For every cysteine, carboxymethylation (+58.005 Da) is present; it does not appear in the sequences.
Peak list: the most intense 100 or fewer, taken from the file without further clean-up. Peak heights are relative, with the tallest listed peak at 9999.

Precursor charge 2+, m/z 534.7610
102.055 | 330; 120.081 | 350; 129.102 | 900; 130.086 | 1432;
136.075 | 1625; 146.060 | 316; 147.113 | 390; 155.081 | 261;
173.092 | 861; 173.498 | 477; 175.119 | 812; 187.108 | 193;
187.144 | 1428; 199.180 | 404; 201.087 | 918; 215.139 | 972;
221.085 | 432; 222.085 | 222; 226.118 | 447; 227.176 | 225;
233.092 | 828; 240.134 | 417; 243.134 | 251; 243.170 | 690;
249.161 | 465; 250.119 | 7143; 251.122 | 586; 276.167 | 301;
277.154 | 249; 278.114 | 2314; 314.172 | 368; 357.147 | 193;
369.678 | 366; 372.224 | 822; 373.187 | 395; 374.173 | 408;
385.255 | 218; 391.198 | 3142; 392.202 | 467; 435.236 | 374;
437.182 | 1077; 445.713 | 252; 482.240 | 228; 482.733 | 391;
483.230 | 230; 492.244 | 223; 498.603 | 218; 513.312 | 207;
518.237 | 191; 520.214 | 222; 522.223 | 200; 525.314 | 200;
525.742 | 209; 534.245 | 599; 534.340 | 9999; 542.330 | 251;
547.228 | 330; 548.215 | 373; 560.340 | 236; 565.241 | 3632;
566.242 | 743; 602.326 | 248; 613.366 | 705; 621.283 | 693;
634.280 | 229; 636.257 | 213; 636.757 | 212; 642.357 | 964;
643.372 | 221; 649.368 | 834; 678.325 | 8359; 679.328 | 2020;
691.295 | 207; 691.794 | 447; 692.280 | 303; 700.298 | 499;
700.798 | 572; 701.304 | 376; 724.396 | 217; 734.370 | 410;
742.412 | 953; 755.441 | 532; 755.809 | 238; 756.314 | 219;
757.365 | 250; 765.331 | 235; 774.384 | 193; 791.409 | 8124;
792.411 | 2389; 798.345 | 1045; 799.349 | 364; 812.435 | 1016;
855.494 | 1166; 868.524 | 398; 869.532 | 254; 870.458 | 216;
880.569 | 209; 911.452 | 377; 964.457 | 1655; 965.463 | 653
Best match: NYLLQCTR [99%]
Calculated mass: 1067.5070 Da
Precursor error: +0.4 ppm
Bonds covered: 6 of 7
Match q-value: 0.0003
Measured neutral mass: 1067.507 Da
Residues whose order the peaks leave open: N1-Y2
Peak identities: 136.075 -> Imm-Y, 175.119 -> y1, 199.180 -> LL-CO internal, 227.176 -> LL internal, 249.161 -> YL-CO internal, 250.119 -> a2, 251.122 -> a2 M+1, 276.167 -> y2, 277.154 -> YL internal, 278.114 -> b2, 373.187 -> b3-H2O, 374.173 -> b3-NH3, 391.198 -> b3, 392.202 -> b3 M+1, 437.182 -> y3, 547.228 -> y4-H2O, 548.215 -> y4-NH3, 565.241 -> y4, 566.242 -> y4 M+1, 678.325 -> y5, 679.328 -> y5 M+1, 774.384 -> y6-NH3, 791.409 -> y6, 792.411 -> y6 M+1

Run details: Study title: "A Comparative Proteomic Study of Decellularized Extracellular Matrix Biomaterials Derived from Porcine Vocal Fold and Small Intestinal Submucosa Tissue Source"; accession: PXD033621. The sample comes from Sus scrofa. Sample details: material: vocal fold; treatment: decellularized. Proteolysis was carried out with trypsin. Instrument of acquisition: Orbitrap Fusion.